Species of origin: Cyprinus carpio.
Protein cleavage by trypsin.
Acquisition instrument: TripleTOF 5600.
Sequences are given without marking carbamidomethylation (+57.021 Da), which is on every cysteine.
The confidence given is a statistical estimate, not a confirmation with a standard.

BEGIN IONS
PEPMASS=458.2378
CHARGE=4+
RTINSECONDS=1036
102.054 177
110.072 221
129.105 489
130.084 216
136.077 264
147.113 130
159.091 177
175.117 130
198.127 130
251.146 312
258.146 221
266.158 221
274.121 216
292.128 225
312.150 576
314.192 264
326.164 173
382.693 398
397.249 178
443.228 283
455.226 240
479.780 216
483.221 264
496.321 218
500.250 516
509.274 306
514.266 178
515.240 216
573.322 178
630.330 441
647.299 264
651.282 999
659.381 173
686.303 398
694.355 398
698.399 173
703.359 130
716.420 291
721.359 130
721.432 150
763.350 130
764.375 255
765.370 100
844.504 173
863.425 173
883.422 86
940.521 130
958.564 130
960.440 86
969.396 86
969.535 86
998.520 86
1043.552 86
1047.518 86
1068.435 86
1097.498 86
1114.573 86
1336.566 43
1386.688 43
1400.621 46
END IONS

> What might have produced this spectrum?
KANEGADWNKGYVLHK
Estimated confidence: 99%

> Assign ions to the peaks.
y1 = 147.113, y3 = 397.249, y4 = 496.321, y5 = 659.381, y6 = 716.420, y7 = 844.504, y8 = 958.564, y8^2 = 479.780, y10^2 = 630.330, y12^2 = 694.355, b4 = 443.228, b5 = 500.250, b7 = 686.303, y1-NH3 = 130.084, b5-NH3 = 483.221, b9-NH3 = 969.396, b10-NH3 = 1097.498, b14-NH3^2 = 765.370, imm E = 102.054, imm H = 110.072, imm Y = 136.077, imm W = 159.091

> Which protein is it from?
Plasminogen activator inhibitor 1 RNA-binding protein-like (A0A8C1NVA1), residues 279 to 294 (not unique: other genes encoding it, 2).

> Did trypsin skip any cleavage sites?
Missed cleavages: 2; C-terminal to K1 and K10.

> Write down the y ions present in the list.
y1, y3, y4, y5, y6, y7, y8, y10 and y12.